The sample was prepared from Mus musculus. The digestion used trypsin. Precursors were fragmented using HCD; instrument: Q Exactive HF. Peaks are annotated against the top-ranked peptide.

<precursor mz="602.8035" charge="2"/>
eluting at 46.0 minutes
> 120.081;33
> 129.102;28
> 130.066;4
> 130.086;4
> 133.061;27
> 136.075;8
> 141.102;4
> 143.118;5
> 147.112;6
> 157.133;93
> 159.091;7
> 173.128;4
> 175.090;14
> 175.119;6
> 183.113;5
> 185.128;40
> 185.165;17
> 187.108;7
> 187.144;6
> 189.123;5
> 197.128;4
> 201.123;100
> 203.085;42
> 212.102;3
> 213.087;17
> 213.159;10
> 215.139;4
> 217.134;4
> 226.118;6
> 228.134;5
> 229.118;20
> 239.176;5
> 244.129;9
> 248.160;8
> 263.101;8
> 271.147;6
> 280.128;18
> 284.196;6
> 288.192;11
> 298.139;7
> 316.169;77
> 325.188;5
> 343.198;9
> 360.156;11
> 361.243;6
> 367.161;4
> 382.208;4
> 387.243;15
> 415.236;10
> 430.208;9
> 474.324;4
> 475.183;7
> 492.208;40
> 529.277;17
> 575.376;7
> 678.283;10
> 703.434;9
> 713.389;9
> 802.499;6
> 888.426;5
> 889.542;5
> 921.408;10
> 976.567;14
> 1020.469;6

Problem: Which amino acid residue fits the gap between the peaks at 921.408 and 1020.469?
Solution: Gap of 99.061 observed, consistent with residue mass 99.068 for valine (V).

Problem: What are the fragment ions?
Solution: 133.061 y1, 280.128 y2, 492.208 y4, 678.283 y5, 921.408 y7, 1020.469 y8, 185.128 b2, 284.196 b3, 713.389 b6, 263.101 y2-NH3, 475.183 y4-NH3, 157.133 a2, 343.198 int(VDK), 360.156 int(PDF), 430.208 int(DKW), 529.277 int(VDKW), 120.081 imm F, 159.091 imm W

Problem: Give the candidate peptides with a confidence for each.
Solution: ALVDKWPDFN [very strong, 99%]